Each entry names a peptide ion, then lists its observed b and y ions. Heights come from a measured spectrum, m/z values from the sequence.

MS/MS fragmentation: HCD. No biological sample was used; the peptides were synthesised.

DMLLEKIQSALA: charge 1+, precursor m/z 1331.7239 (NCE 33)
247.075	35	b2
360.159	100	b3
473.243	50	b4
489.267	2	y5
602.285	46	b5
730.446	12	y7
843.464	75	b7
859.488	5	y8
971.523	23	b8
972.572	1	y9
1058.555	8	b9
1129.592	9	b10
1242.676	6	b11

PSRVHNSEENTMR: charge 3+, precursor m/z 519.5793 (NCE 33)
175.119	26	y1
289.164	52	b5++
341.193	9	b3
346.185	100	b6++
389.701	62	b7++
407.207	17	y3
440.262	6	b4
454.223	29	b8++
518.744	16	b9++
521.250	50	y4
559.238	6	y9++
575.765	15	b10++
577.320	59	b5
650.293	71	y5
686.823	7	y11++
691.363	6	b6
730.339	77	y12++
779.335	62	y6
866.367	70	y7
907.438	6	b8
980.410	25	y8

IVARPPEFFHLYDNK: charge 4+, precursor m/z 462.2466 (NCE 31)
147.113	31	y1
213.160	18	b2
261.156	100	y2
376.183	11	y3
395.198	26	y6++
468.732	5	y7++
469.563	5	y11+++
539.246	39	y4
545.276	78	y13+++
567.291	4	b14+++
578.298	73	y14+++
597.825	28	b10++
652.330	41	y5
655.314	5	y10++
703.841	19	y11++
789.389	21	y6
793.412	3	b13++
817.410	16	y13++
936.457	5	y7